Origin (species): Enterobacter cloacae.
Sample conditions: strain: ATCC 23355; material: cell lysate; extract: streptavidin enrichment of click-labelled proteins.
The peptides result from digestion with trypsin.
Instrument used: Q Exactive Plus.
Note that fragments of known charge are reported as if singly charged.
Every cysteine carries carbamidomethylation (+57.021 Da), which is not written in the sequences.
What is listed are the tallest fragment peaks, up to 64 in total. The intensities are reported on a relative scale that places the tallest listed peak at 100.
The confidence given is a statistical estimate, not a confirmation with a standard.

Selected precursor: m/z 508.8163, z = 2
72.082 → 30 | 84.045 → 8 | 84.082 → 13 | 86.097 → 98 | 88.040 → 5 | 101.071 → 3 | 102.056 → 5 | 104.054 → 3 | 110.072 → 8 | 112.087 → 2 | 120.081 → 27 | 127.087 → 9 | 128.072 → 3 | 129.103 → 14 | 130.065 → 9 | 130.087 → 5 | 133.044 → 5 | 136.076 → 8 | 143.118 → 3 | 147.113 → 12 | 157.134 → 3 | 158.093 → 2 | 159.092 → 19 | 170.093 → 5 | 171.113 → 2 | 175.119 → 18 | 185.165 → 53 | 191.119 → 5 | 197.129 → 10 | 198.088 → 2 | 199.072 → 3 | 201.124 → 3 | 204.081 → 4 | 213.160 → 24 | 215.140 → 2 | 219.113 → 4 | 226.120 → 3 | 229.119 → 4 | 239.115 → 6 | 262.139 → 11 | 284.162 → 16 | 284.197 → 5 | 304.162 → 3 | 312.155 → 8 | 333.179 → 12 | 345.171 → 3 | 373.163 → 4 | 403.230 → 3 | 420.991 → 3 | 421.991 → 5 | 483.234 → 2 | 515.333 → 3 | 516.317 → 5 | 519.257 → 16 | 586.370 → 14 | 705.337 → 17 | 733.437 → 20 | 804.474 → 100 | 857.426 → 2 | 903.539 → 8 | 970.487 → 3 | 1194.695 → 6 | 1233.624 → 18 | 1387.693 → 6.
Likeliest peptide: IVAFANLIR [99%]
Formula: C48H81N13O11
Monoisotopic mass: 1015.6179 Da
Order taken from the database: N6-I8
Annotated peaks: 72.082: imm V, 86.097: imm L/I, 112.087: imm R-NH3, 120.081: imm F, 143.118: int VA-CO, 158.093: y1-NH3+, 171.113: int VA, 175.119: y1+, 185.165: a2+, 191.119: int AF-CO, 213.160: b2+, 219.113: int AF, 284.197: b3+, 515.333: y4+, 586.370: y5+, 733.437: y6+, 804.474: y7+, 903.539: y8+